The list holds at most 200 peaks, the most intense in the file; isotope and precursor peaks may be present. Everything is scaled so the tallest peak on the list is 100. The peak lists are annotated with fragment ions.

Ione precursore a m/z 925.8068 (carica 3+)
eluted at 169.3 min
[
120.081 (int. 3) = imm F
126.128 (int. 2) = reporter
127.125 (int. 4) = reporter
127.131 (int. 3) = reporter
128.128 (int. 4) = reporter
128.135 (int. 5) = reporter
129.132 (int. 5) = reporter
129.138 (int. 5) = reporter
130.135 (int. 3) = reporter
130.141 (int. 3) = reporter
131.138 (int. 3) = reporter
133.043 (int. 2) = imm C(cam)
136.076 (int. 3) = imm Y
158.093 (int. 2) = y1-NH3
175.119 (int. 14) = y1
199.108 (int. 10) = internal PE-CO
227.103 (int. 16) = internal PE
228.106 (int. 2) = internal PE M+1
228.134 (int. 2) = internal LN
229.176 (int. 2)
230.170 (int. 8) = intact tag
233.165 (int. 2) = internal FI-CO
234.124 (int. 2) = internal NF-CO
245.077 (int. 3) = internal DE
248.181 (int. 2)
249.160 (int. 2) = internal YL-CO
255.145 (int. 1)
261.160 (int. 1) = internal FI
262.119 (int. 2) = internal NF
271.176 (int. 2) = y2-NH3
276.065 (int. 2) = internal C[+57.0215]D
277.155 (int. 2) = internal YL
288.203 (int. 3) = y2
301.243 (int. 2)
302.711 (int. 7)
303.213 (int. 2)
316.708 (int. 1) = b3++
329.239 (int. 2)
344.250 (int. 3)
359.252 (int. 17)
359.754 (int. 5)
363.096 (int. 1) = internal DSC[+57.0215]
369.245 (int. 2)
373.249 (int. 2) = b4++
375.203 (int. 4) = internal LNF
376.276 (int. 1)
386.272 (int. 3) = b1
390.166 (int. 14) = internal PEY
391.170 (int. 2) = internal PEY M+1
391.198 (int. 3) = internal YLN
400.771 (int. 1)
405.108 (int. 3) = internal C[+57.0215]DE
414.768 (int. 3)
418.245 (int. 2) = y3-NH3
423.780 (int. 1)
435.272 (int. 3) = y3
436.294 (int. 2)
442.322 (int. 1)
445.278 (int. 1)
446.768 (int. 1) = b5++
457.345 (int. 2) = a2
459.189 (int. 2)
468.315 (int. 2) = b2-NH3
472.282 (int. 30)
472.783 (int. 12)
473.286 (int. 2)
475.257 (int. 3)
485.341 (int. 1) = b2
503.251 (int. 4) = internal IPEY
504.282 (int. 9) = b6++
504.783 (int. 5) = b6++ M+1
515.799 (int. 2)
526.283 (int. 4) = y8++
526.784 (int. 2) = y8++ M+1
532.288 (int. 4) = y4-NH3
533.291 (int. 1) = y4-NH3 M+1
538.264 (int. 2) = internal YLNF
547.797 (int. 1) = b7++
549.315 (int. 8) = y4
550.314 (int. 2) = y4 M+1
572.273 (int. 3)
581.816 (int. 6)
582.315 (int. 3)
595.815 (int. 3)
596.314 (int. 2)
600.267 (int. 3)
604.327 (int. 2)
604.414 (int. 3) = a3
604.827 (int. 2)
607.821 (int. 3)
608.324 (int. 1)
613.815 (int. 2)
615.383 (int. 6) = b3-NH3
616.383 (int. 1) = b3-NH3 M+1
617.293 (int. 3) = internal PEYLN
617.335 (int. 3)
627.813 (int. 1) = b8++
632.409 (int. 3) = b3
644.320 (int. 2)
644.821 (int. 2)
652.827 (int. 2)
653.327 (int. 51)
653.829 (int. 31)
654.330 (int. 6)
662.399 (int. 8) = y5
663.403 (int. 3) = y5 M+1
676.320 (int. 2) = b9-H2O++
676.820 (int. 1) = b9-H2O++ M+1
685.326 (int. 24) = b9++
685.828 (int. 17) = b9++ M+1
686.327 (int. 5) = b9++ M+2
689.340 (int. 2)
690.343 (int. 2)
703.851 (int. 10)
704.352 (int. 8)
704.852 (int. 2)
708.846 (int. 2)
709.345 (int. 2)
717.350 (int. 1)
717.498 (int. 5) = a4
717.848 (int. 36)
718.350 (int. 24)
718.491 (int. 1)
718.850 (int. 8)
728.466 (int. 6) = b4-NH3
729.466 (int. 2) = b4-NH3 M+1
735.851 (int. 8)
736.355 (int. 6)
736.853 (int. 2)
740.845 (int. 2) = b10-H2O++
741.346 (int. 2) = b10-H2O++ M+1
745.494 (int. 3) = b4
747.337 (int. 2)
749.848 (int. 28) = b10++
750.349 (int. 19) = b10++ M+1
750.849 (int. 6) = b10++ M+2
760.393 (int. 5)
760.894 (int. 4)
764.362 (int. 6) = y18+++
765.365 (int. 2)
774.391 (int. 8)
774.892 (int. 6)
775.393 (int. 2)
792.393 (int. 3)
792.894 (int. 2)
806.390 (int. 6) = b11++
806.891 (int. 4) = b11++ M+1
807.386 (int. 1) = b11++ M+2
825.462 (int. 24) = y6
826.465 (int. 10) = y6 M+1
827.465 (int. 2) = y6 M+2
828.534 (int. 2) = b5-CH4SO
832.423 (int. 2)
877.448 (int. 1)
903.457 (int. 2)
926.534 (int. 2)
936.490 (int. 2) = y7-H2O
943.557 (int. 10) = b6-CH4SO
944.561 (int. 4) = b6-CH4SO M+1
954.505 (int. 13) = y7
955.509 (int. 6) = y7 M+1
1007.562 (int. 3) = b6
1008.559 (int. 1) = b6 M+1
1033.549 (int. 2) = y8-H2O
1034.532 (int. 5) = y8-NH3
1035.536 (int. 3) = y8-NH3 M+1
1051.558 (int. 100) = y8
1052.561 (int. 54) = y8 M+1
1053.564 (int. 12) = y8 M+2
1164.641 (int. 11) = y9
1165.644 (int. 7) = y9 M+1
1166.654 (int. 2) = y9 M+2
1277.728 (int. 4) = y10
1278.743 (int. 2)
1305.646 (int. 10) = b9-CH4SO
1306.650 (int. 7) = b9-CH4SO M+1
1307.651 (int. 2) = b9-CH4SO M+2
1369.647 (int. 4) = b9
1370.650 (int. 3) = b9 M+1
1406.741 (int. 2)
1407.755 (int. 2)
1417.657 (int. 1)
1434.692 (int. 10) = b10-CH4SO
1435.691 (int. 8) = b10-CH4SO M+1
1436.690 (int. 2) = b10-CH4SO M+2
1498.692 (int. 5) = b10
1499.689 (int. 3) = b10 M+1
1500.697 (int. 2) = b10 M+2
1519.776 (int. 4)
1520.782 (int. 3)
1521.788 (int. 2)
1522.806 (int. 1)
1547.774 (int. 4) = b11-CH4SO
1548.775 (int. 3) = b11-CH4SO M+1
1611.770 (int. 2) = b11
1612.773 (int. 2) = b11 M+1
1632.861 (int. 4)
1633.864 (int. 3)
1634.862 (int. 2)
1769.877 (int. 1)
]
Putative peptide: [+229.1629]-RVFIM[+15.9949]DSC[+57.0215]DELIPEYLNFIR (confident, 99%)
PTMs: a TMT 6/10/11-plex tag on the N-terminus, oxidation on M5 and carbamidomethylation on C8
Chemical formula: C122[13C]4H196N29[15N]O36S2
Theoretical neutral mass: 2774.3974 Da
Error: +0.4 ppm
Matched intensity: 63%
Backbone bonds with an ion: 19 of 19
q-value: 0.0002
Taxon: Homo sapiens
Precursor neutral mass: 2774.399 Da
Stretches of unproven order: none

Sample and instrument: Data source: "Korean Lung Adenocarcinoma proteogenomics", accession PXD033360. The biological material was derived from Homo sapiens. Recorded for this sample: material: lung tissue; clinical group: never-smoker lung adenocarcinoma without EGFR or ALK alteration; extract: tryptic peptides, high-pH reversed-phase fraction, global proteome; fraction: 3. Digestion protease: trypsin. Instrument = Q Exactive; fragmentation = HCD.